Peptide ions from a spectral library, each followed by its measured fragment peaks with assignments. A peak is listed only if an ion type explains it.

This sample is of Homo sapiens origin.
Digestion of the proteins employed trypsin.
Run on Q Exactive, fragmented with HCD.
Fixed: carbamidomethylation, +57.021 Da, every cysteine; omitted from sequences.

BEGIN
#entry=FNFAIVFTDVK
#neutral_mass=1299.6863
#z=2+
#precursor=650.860
120.0823=100 imm(F)
234.1284=11 a2
245.0963=13 b2-17
246.1854=11 y2
262.1219=44 b2
409.1939=11 b3
462.2616=10 y4
480.2325=9 b4
609.3341=13 y5
675.3495=49 b6-17
708.3945=19 y6
821.4865=23 y7
892.5216=18 y8
1039.5786=14 y9
END
Chance of being right: 99%